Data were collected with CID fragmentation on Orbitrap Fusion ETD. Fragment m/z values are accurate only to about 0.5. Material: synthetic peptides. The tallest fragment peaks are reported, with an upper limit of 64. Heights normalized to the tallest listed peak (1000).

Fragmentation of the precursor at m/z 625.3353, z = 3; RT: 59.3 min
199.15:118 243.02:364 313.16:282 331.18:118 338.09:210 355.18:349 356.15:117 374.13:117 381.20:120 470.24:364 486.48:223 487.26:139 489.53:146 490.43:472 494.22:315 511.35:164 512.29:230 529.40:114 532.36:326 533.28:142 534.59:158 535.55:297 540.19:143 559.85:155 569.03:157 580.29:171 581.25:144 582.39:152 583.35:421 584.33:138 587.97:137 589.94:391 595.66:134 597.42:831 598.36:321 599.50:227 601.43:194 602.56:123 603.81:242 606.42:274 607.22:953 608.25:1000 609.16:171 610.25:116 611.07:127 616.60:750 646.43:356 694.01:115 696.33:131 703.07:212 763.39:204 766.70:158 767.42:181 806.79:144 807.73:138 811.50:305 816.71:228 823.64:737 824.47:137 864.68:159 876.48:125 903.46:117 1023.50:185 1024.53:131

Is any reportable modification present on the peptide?
Yes. Reportable: carbamidomethylation on C8.

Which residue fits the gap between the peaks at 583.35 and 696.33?
With a residue mass of 113.08, leucine or isoleucine (L/I) matches the gap of 112.98.

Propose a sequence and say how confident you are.
DLINHYFC(cam)DLLPLLK (very high)

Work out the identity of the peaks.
[(355.18, "y3-H2O+"), (356.15, "y3-H2O+ 13C"), (470.24, "y4+"), (486.48, "y8++"), (532.36, "b8++"), (559.85, "y9++"), (583.35, "y5+"), (584.33, "y5+ 13C"), (589.94, "b9++"), (646.43, "b10++"), (694.01, "b11-H2O++"), (696.33, "y6+"), (703.07, "b11++"), (766.70, "y12++"), (811.50, "y7+"), (823.64, "y13++"), (864.68, "b14++"), (903.46, "b7+")]

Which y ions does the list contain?
y4, y5, y6, y7, y8, y9, y12 and y13.